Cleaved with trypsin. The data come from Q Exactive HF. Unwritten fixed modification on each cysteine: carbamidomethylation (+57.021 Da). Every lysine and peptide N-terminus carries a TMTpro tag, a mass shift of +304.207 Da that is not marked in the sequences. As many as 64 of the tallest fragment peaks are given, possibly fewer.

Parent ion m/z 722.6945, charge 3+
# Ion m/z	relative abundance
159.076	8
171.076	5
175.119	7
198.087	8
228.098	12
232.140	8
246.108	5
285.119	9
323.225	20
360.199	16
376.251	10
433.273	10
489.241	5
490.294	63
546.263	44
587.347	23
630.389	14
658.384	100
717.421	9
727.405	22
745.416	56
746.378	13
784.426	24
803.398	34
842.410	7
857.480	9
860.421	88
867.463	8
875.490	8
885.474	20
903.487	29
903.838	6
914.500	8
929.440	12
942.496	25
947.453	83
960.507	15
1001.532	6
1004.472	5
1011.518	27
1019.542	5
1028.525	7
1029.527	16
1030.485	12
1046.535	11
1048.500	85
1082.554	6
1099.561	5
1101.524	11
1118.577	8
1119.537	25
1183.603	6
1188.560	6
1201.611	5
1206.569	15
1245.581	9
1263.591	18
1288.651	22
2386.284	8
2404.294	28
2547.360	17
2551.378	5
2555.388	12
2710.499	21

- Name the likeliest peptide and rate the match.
  #1 AGGPASGTGSATSGGTVGEQGR: confident

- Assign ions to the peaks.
  159.076 = int. AS, 175.119 = y1, 228.098 = int. SGT-H2O, 232.140 = y2, 246.108 = int. SGT, 360.199 = y3, 376.251 = b1, 433.273 = b2, 489.241 = y4, 490.294 = b3, 546.263 = y5, 587.347 = b4, 630.389 = a5, 658.384 = b5, 717.421 = a6, 727.405 = b6-H2O, 745.416 = b6, 746.378 = y7, 784.426 = b7-H2O, 803.398 = y8, 842.410 = y9-H2O, 860.421 = y9, 875.490 = a8, 885.474 = b8-H2O, 903.487 = b8, 929.440 = y10-H2O, 942.496 = b9-H2O, 947.453 = y10, 960.507 = b9, 1029.527 = b10-H2O, 1030.485 = y11-H2O, 1048.500 = y11, 1101.524 = y12-H2O, 1118.577 = b11, 1119.537 = y12, 1188.560 = y13-H2O, 1201.611 = b12-H2O, 1206.569 = y13, 1245.581 = y14-H2O, 1263.591 = y14, 1288.651 = b13-H2O

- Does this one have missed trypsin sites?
  There are none.

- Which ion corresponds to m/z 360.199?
  At m/z 360.199 the ion is y3, which denotes the last 3 residues (QGR), charge 1+.

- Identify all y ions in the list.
  y1, y2, y3, y4, y5, y7, y8, y9, y10, y11, y12, y13 and y14.